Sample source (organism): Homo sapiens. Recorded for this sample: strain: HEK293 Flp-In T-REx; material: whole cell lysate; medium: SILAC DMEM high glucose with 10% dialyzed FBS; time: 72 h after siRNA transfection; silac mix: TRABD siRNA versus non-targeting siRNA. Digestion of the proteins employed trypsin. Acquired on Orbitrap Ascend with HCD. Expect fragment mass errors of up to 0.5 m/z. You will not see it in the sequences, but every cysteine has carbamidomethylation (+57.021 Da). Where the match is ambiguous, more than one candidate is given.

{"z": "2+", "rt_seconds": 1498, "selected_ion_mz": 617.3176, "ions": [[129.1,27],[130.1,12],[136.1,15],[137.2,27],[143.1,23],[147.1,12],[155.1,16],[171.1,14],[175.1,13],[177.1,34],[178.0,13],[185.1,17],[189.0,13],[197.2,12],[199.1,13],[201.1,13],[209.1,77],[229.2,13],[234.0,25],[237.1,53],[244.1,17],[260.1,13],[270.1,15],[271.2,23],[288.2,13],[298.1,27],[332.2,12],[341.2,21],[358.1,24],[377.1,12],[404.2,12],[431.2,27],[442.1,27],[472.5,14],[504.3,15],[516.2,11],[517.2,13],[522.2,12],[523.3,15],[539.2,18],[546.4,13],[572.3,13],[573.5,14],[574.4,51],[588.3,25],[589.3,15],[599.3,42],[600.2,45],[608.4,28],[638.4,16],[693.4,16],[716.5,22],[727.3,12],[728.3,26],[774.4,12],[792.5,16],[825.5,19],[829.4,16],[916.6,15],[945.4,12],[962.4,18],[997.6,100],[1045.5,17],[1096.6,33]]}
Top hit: HVGDLGNVTADK[Label:13C(6)15N(2)]
Certainty: 0.99
Modifications: a heavy SILAC label on K12; Elemental formula: C45[13C]6H84N14[15N]2O19; Monoisotopic mass: 1232.6241 Da; Precursor mass error: -2.8 ppm; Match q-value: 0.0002; Source protein: Superoxide dismutase [Cu-Zn] (SOD1, P00441); Residues: 81-92; Protein's organism: Homo sapiens; Stretches of unproven order: G3-D4, G6-N7
Labelled peaks: 997.6 = y10; 209.1 = a2; 237.1 = b2; 1096.6 = y11; 608.4 = precursor-H2O 2+; 137.2 = y1-H2O; 442.1 = y4; 341.2 = y3; 825.5 = y8; 693.4 = b7; 792.5 = b8; 155.1 = y1; 270.1 = y2; 523.3 = y5-H2O; 504.3 = b5-H2O; 522.2 = b5; 774.4 = b8-H2O